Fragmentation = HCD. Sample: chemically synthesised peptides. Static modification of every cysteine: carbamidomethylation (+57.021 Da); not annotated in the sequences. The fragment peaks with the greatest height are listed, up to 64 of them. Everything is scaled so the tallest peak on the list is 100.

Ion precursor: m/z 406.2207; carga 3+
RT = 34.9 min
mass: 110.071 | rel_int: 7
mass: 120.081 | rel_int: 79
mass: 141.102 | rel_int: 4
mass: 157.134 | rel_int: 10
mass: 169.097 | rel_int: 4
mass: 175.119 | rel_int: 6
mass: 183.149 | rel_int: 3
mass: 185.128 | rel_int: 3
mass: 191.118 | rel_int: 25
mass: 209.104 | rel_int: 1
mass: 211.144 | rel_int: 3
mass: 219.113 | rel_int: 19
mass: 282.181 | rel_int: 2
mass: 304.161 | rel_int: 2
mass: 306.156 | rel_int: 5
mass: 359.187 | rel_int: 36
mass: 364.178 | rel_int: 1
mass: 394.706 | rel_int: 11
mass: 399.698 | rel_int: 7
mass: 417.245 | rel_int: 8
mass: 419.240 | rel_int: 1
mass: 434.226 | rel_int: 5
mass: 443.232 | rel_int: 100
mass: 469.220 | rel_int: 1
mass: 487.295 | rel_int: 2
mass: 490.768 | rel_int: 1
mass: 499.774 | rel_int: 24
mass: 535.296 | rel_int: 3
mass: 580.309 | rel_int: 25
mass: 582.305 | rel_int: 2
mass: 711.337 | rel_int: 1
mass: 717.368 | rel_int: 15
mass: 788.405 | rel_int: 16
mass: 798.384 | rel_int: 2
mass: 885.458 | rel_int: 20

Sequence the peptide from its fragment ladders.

Converting the precursor at m/z 406.2207 (3+) to neutral mass gives 1215.640 Da.

From the C-terminus, the y series, with water plus one proton (19.018) as its origin:
y1 175.119: +156.101 = R
y2 304.161: +129.042 = E
y3 417.245: +113.084 = L/I
y4 580.309: +163.064 = Y
y5 717.368: +137.059 = H
y6 788.405: +71.037 = A
y7 885.458: +97.053 = P
MH+ minus the last y ion: 331.19 = unidentified residues

These steps get as far as [331.19 Da]PAHYLER, leaving the gaps open. L stands for leucine or isoleucine, which have the same mass.

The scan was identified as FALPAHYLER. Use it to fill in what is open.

FAL weighs 331.190, for the gap of 331.19.
Peptide mass: 1215.640 Da (calculated).

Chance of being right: 0.99
Identified fragments: {"110.071": "imm. H", "120.081": "imm. F", "141.102": "PA-CO internal", "157.134": "AL-CO internal", "169.097": "PA internal", "175.119": "y1", "183.149": "LP-CO internal", "185.128": "AL internal", "191.118": "a2", "209.104": "AH internal", "211.144": "LP internal", "219.113": "b2", "282.181": "ALP internal", "304.161": "y2", "306.156": "PAH internal", "359.187": "y5(2+)", "394.706": "y6(2+)", "417.245": "y3", "419.240": "LPAH internal", "434.226": "y7-H2O(2+)", "443.232": "y7(2+)", "469.220": "PAHY internal", "490.768": "y8-H2O(2+)", "499.774": "y8(2+)", "535.296": "y9(2+)", "580.309": "y4", "582.305": "PAHYL internal", "717.368": "y5", "788.405": "y6", "885.458": "y7"}